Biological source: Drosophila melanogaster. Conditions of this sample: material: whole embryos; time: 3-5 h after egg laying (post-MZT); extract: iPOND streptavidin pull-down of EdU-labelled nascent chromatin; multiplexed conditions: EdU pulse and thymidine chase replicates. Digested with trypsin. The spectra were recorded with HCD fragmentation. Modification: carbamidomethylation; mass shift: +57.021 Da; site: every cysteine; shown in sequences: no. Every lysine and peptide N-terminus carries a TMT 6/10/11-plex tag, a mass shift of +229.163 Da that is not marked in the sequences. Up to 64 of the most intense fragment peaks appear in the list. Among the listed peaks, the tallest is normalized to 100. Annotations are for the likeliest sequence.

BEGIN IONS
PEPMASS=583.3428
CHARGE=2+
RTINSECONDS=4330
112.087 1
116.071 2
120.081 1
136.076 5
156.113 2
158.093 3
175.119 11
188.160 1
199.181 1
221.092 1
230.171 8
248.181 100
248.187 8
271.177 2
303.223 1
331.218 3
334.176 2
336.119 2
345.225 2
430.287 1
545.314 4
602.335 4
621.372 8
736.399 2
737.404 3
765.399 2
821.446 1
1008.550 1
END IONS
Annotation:
  112.09 R-NH3 immonium
  136.08 Y immonium
  158.09 y1-NH3
  175.12 y1
  230.17 tag ion
  271.18 y2-NH3
  303.22 a1
  331.22 b1
  334.18 internal GYL
  336.12 internal DGY
  430.29 b2
  545.31 b3
  602.34 b4
  621.37 y5
  736.40 y6
  737.40 a5
  765.40 b5
ID: TVDGYLLR (near certain)
Modified residues: only the fixed ones | Elemental formula: C50[13C]4H89N12[15N]O15 | Backbone bonds with an ion: 6 of 7 | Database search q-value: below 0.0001 | Protein match: Small ribosomal subunit protein eS1 (RpS3A, P55830) | Species: Drosophila melanogaster